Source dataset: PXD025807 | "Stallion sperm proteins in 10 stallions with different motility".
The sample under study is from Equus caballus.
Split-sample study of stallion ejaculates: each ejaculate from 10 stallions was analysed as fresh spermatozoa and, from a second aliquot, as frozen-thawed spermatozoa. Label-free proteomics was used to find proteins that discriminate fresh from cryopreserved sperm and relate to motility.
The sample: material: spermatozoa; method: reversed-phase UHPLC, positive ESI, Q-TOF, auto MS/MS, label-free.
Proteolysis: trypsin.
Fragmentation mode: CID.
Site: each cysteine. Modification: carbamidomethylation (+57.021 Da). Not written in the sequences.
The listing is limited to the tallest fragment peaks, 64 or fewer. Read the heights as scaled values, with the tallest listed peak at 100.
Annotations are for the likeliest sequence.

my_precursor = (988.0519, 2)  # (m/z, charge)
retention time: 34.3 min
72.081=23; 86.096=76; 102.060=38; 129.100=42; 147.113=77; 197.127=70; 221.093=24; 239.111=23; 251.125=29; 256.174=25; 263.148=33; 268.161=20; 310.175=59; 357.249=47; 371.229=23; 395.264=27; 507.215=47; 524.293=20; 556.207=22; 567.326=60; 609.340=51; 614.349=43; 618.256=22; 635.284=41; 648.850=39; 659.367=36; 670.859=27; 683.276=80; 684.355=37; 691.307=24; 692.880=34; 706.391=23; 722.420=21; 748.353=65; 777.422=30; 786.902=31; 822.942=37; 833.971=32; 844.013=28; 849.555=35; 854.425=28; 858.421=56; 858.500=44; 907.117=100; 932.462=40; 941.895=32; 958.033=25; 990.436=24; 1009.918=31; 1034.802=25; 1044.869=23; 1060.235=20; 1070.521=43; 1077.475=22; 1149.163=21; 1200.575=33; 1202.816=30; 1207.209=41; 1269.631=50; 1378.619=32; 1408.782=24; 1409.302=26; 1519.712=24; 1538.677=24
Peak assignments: y1 147.113; y2 310.175; y4 609.340; y5 722.420; y11 1408.782; b2 256.174; b5 567.326; y1-18 129.100; imm. V 72.081; imm. L/I 86.096
Leading candidate: VRPVDPIEYLALWIYK (very likely, 90%)
Chemical formula: C97H147N21O23 | Monoisotopic mass: 1974.0979 Da | Mass error: -4.4 ppm | Matched intensity: 20% | Protein: DPY30 domain-containing protein 1 (DYDC1, A0A9L0RAW1) | Residues: 47-62 | Organism: Equus caballus | Neutral mass: 1974.089 Da | Stretches of unproven order: V1-R2, P3-D5, P6-A11, W13-I14